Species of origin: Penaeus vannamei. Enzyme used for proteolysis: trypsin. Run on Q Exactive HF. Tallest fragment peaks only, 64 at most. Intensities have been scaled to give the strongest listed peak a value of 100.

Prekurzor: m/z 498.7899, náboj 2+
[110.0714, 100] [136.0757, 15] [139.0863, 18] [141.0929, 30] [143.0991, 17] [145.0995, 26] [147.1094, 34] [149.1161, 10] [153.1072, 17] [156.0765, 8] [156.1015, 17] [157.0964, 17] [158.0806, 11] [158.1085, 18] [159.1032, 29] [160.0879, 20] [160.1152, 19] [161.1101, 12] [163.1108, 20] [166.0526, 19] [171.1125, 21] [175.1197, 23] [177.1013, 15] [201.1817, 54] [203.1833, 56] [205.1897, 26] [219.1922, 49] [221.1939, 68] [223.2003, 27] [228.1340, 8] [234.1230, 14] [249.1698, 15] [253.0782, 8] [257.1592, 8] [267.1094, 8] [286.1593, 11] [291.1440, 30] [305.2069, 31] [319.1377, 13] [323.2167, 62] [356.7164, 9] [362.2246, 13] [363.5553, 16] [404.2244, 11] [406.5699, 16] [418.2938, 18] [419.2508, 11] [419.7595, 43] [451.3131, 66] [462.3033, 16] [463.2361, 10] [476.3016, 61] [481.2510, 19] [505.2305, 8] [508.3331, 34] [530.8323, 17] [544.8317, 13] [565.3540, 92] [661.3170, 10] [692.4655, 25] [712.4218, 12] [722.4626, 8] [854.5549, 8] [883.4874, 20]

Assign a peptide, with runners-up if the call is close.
{"IGGGFGGK[iTRAQ8plex]": "very strong, 99%"}

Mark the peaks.
ion	m/z
b2	171.11
b3	228.13
y4++	356.72
y1	451.31
y2	508.33
y3	565.35
y4	712.42
y7	883.49

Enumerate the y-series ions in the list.
y1, y2, y3, y4 and y7.